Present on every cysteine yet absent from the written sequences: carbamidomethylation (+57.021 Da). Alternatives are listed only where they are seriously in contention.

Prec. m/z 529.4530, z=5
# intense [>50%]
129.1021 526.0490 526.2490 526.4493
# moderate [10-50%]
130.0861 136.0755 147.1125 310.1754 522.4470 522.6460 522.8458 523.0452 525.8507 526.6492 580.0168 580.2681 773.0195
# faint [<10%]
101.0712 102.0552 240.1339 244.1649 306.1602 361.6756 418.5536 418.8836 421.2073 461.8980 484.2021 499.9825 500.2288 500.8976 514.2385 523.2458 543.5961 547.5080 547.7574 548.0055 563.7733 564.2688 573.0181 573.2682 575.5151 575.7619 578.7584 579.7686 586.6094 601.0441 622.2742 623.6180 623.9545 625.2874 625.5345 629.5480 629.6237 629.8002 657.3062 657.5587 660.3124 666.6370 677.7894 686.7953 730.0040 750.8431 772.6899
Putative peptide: QDKEKQEEKKESETSREDEYK, firm, 99%
Theoretical neutral mass: 2642.2307 Da; Precursor error: -0.8 ppm; Cleavages seen: 10 of 20; Protein's organism: Homo sapiens; Measured neutral mass: 2642.229 Da; Residues whose order the peaks leave open: Q1-Q6, T14-E19
Fragment ions: p-17^5+ M+1 (526.2490), p-17^5+ (526.0490), p-17^5+ M+2 (526.4493), y1-18 (129.1021), p-18^5+ (525.8507), imm(Y) (136.0755), p-17^5+ M+3 (526.6492), y2 (310.1754), y1 (147.1125), y1-17 (130.0861), y10^2+ (622.2742), y11^2+ (686.7953), y8^2+ (514.2385), imm(E) (102.0552), y15^3+ (629.6237), a1 (101.0712), y13^3+ (543.5961), b4-17 (484.2021), b5-18^2+ (306.1602), y12^2+ (750.8431), y14^3+ (586.6094), b9-17^2+ (563.7733), y11-18^2+ (677.7894), y12^3+ (500.8976), y9^2+ (578.7584), y3-18 (421.2073)

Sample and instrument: Organism of origin: Homo sapiens. Experimental condition: method: strong cation exchange fractionation; extract: strong cation exchange peptide fraction; fraction: SCX fraction 5. Enzymatic digestion was performed using trypsin. Fragment ions were generated by HCD.